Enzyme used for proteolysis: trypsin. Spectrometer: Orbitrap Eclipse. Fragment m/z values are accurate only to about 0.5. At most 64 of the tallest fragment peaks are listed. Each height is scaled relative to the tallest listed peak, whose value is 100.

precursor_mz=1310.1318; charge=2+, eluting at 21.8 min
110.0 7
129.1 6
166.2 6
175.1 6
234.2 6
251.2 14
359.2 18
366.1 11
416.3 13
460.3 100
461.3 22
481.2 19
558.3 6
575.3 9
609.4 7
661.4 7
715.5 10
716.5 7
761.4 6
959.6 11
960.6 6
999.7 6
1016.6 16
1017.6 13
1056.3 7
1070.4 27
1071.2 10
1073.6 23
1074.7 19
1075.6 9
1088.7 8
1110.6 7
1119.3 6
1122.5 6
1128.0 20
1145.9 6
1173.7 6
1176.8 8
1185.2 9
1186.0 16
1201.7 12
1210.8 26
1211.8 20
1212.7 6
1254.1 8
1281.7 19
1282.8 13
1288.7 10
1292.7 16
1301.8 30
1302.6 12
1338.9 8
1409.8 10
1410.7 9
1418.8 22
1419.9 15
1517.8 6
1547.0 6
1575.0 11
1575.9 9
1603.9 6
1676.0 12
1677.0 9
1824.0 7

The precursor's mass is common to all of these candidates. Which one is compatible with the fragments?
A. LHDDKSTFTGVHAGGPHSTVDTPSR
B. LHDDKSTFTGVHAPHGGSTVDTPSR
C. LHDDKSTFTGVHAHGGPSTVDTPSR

Candidate C.

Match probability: 99%
Ions assigned: 110.0 -> immonium H | 175.1 -> y1 | 234.2 -> b2-NH3 | 251.2 -> b2 | 359.2 -> y3 | 366.1 -> b3 | 460.3 -> y4 | 461.3 -> y4 M+1 | 481.2 -> b4 | 558.3 -> y5-NH3 | 575.3 -> y5 | 609.4 -> b5 | 959.6 -> y9 | 960.6 -> y9 M+1 | 999.7 -> y10-NH3 | 1016.6 -> y10 | 1070.4 -> y21 2+ | 1073.6 -> y11 | 1074.7 -> y11 M+1 | 1128.0 -> y22 2+ | 1173.7 -> a11 | 1185.2 -> y23 2+ | 1201.7 -> b11 | 1210.8 -> y12 | 1211.8 -> y12 M+1 | 1254.1 -> y24 2+ | 1281.7 -> y13 | 1282.8 -> y13 M+1 | 1338.9 -> b12 | 1409.8 -> b13 | 1410.7 -> b13 M+1 | 1418.8 -> y14 | 1419.9 -> y14 M+1 | 1517.8 -> y15 | 1547.0 -> b14 | 1575.0 -> y16 | 1575.9 -> y16 M+1 | 1603.9 -> b15 | 1676.0 -> y17 | 1677.0 -> y17 M+1